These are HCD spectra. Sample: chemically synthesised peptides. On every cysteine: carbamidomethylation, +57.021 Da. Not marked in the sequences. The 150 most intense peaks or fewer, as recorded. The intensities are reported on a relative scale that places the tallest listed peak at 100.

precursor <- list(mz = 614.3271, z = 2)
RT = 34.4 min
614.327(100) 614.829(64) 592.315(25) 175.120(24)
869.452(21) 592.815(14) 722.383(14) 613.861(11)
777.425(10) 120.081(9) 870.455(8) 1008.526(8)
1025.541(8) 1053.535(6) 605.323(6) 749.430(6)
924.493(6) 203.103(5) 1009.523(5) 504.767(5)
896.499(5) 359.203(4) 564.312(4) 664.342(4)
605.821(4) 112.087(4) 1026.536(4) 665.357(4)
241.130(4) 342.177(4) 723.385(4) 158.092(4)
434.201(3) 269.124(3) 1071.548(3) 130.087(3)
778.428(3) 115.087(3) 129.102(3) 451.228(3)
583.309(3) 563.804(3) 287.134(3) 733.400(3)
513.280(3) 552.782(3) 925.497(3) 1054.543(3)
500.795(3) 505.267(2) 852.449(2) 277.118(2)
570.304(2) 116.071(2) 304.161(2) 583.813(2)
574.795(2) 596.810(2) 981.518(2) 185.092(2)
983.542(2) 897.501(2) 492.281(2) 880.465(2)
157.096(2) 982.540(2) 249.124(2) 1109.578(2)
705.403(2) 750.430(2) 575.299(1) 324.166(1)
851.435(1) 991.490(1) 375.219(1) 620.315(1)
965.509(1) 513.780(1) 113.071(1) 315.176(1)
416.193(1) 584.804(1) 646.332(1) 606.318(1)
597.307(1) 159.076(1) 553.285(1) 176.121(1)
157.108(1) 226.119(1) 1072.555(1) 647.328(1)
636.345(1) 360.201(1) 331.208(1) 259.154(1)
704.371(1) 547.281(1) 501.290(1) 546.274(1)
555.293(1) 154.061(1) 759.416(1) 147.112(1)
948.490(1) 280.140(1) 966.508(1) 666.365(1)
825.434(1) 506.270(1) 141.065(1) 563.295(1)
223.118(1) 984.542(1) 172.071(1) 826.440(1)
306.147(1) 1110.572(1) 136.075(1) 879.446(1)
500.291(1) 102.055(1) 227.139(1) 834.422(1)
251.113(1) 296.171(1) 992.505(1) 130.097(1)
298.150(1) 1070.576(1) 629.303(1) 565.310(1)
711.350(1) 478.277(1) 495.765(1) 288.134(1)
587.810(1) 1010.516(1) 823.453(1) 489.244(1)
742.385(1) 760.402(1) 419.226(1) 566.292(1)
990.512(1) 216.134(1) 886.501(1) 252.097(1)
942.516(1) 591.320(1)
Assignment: TTRFGTLFER [0.99]
Formula: C55H86N16O16; Precursor error: -0.9 ppm; Intensity explained: 72%
Peak labels: 175.120 (y1 +R), 304.161 (y2 +E), 451.228 (y3 +F), 564.312 (y4 +L), 665.357 (y5 +T), 722.383 (y6 +G), 869.452 (y7 +F), 513.280 (y8²⁺ +R), 563.804 (y9²⁺ +T), 203.103 (b2 +TT), 359.203 (b3 +R), 563.295 (b5 +FG), 664.342 (b6 +T), 777.425 (b7 +L), 924.493 (b8 +F), 1053.535 (b9 +E), 157.108 (y1-H2O), 158.092 (y1-NH3), 287.134 (y2-NH3), 434.201 (y3-NH3), 547.281 (y4-NH3), 704.371 (y6-H2O), 851.435 (y7-H2O), 1008.526 (y8-NH3), 504.767 (y8-NH3²⁺), 1109.578 (y9-NH3), 555.293 (y9-NH3²⁺), 185.092 (b2-H2O), 342.177 (b3-NH3), 489.244 (b4-NH3), 646.332 (b6-H2O), 759.416 (b7-H2O), 760.402 (b7-NH3), 331.208 (a3), 636.345 (a6), 749.430 (a7), 896.499 (a8), 1025.541 (a9), 605.323 (precursor-H2O²⁺), 614.327 (precursor²⁺), 141.065 (GT-H2O internal), 159.076 (GT internal), 249.124 (FE-CO internal), 277.118 (FE internal), 288.134 (FGT-H2O internal), 306.147 (FGT internal), 419.226 (FGTL internal), 102.055 (E immonium), 112.087 (R-NH3 immonium), 120.081 (F immonium), 505.267 (y8-NH3²⁺ iso1), 513.780 (y8²⁺ iso1), 565.310 (y4 iso1), 605.821 (precursor-H2O²⁺ iso1), 606.318 (precursor-H2O²⁺ iso2), 614.829 (precursor²⁺ iso1), 666.365 (y5 iso1), 723.385 (y6 iso1), 750.430 (a7 iso1), 778.428 (b7 iso1), 870.455 (y7 iso1), 897.501 (a8 iso1), 925.497 (b8 iso1), 1009.523 (y8-NH3 iso1), 1026.536 (a9 iso1), 1054.543 (b9 iso1), 1110.572 (y9-NH3 iso1)